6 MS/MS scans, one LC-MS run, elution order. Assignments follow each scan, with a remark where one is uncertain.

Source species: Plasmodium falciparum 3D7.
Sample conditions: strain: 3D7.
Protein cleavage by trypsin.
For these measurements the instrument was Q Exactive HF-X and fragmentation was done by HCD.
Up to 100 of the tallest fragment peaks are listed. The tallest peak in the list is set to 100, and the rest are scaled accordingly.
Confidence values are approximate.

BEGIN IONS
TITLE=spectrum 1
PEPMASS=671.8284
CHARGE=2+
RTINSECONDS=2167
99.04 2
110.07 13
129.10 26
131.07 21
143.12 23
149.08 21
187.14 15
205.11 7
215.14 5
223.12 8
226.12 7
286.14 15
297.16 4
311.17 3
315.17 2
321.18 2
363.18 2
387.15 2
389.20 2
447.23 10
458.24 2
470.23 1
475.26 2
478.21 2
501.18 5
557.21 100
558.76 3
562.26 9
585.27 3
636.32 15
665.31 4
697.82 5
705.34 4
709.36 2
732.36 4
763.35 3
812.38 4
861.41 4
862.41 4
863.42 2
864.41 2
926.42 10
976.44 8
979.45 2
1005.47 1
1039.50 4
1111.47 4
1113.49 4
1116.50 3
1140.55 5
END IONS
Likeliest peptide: TTTINFENTSSK
Match confidence: very likely
Annotation: y1-H2O 129.10, b3-H2O 286.14, y3 321.18, y10-NH3^2+ 562.26, y6 665.31, y7 812.38, y8 926.42, b9-NH3 1005.47, y9 1039.50, y10 1140.55

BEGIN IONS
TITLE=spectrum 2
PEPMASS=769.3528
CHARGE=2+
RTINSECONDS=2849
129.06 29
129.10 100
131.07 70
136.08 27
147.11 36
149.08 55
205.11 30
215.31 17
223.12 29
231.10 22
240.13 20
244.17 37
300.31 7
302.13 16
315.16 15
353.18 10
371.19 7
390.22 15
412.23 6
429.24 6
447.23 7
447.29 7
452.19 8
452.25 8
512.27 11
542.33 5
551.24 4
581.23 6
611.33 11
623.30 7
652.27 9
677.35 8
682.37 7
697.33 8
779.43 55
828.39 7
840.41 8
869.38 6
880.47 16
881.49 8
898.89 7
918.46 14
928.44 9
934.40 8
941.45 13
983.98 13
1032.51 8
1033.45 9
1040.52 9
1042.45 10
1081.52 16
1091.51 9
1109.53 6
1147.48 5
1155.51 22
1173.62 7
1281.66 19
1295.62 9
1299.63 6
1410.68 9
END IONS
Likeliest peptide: no reliable match
Part of the spectrum fits: KESLYNDFIANPK, charge 2, m/z 769.90; its peaks: y1 147.11, y2 244.17, y4 429.24, y5 542.33, y8 918.46, b11 1295.62, y12 1410.68

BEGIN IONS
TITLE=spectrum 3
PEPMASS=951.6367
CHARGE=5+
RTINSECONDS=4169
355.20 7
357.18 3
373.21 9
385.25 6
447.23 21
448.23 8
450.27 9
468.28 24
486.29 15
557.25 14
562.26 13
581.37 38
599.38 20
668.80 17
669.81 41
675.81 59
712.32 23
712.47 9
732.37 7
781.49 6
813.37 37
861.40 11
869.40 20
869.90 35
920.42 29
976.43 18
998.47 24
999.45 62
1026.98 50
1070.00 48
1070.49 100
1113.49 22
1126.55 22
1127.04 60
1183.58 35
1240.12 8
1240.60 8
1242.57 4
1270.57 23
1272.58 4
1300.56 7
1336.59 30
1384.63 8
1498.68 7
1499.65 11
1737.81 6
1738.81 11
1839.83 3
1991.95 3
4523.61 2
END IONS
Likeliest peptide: no confident match

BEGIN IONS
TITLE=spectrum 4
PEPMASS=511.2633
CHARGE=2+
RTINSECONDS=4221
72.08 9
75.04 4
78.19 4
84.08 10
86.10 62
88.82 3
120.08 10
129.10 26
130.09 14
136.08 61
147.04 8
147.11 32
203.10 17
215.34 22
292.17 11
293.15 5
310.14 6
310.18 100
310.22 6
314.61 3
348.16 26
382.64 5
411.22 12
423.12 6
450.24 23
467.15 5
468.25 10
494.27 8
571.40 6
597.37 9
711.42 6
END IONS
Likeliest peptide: unknown

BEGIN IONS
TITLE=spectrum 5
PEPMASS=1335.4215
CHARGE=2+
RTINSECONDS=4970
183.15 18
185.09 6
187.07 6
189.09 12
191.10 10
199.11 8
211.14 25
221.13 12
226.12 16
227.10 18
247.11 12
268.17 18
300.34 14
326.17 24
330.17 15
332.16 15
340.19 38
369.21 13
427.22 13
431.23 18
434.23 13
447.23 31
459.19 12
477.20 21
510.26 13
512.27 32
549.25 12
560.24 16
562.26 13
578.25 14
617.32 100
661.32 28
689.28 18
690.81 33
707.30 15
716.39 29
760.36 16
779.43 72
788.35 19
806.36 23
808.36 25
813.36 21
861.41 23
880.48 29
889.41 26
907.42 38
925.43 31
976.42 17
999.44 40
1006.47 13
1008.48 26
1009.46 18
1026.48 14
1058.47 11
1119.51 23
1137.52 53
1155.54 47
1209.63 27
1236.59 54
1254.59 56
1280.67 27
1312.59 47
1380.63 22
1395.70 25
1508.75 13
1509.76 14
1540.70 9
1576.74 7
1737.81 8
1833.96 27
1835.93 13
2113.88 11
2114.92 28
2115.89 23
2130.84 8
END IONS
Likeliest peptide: no reliable match

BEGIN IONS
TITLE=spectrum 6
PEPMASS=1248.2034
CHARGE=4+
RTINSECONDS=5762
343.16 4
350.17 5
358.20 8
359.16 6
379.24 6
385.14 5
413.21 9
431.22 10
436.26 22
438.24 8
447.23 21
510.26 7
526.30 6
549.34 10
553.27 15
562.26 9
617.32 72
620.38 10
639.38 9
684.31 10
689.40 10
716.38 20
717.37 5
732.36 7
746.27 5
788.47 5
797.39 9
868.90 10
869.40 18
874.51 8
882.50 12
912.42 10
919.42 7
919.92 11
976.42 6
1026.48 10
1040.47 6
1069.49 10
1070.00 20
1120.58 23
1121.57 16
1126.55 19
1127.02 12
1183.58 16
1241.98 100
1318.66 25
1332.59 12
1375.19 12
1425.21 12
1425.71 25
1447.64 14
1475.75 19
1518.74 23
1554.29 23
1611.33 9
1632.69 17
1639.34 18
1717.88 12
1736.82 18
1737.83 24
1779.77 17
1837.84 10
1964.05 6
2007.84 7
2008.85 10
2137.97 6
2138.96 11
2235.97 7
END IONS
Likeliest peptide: no reliable match